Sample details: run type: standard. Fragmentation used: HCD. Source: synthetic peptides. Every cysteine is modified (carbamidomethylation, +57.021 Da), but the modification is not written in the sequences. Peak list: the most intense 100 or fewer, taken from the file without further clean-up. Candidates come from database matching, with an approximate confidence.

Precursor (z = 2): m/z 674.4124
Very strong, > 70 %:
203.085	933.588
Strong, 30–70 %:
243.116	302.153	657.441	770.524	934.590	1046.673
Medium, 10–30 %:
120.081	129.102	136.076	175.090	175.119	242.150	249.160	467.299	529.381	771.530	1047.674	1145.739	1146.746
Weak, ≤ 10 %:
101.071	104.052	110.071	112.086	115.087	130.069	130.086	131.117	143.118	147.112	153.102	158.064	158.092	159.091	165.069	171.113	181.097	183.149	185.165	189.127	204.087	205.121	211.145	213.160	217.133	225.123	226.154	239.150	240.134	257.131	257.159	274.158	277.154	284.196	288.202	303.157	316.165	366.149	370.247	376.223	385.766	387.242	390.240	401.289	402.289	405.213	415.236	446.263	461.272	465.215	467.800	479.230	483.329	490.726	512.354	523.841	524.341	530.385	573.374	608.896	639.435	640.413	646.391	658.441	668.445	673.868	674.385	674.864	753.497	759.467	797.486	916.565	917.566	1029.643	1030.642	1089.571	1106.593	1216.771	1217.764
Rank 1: MAVIYLQKLLR, high
Modifications: none | Theoretical neutral mass: 1346.8108 Da | Precursor error: -0.4 ppm | Explained intensity: 81% | Bonds covered: 10 of 10
Fragment annotation:
m/z 175.119: y1+
m/z 288.202: y2+
m/z 401.289: y3+
m/z 529.381: y4+
m/z 657.441: y5+
m/z 770.524: y6+
m/z 385.766: y6++
m/z 933.588: y7+
m/z 467.299: y7++
m/z 1046.673: y8+
m/z 523.841: y8++
m/z 1145.739: y9+
m/z 573.374: y9++
m/z 1216.771: y10+
m/z 608.896: y10++
m/z 203.085: b2+
m/z 302.153: b3+
m/z 415.236: b4+
m/z 158.092: y1-NH3+
m/z 512.354: y4-NH3+
m/z 640.413: y5-NH3+
m/z 753.497: y6-NH3+
m/z 916.565: y7-NH3+
m/z 1029.643: y8-NH3+
m/z 175.090: a2+
m/z 274.158: a3+
m/z 387.242: a4+
m/z 143.118: int(AV-CO)
m/z 171.113: int(AV)
m/z 185.165: int(VI-CO)
m/z 213.160: int(VI)
m/z 242.150: int(LQ)
m/z 249.160: int(IY-CO)
m/z 257.159: int(QK)
m/z 277.154: int(IY)
m/z 284.196: int(AVI)
m/z 370.247: int(LQK)
m/z 376.223: int(VIY)
m/z 390.240: int(IYL)
m/z 405.213: int(YLQ)
m/z 483.329: int(LQKL)
m/z 101.071: Q immonium
m/z 104.052: M immonium
m/z 112.086: R-NH3 immonium
m/z 136.076: Y immonium
m/z 204.087: b2+ 13C
m/z 303.157: b3+ 13C
m/z 402.289: y3+ 13C
m/z 467.800: y7++ 13C
m/z 524.341: y8++ 13C
m/z 530.385: y4+ 13C
m/z 658.441: y5+ 13C
m/z 771.530: y6+ 13C
m/z 917.566: y7-NH3+ 13C
m/z 934.590: y7+ 13C
m/z 1030.642: y8-NH3+ 13C
m/z 1047.674: y8+ 13C
m/z 1146.746: y9+ 13C
m/z 1217.764: y10+ 13C